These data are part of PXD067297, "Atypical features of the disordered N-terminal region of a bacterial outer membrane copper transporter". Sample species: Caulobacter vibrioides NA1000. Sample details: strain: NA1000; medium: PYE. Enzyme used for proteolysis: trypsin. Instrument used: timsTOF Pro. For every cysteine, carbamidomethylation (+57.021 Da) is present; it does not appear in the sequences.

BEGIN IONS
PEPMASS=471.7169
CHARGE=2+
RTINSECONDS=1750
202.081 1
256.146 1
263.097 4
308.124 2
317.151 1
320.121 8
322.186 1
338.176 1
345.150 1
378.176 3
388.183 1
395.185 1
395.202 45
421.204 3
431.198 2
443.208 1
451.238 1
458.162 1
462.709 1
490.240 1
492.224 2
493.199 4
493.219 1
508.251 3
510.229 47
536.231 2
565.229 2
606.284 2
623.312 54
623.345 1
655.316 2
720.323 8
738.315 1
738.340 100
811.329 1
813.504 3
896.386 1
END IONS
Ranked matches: {"GFDLDGYR": "99%"}
Modifications: none
Elemental formula: C42H59N11O14
Calculated monoisotopic mass: 941.4243 Da
Error: -5.4 ppm
Share of listed intensity explained: 88%
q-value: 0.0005
Protein match: UPF0246 protein CCNA_03496 (CCNA_03496, B8H5B6)
Protein's organism: Caulobacter vibrioides
Observed mass: 941.419 Da
Order taken from the database: Y7-R8
Assignments: 320.12 -> b3 | 338.18 -> y2 | 378.18 -> y3-NH3 | 395.20 -> y3 | 443.21 -> y7(2+) | 462.71 -> precursor-H2O(2+) | 492.22 -> y4-H2O | 493.20 -> y4-NH3 | 510.23 -> y4 | 606.28 -> y5-NH3 | 623.31 -> y5 | 720.32 -> y6-H2O | 738.34 -> y6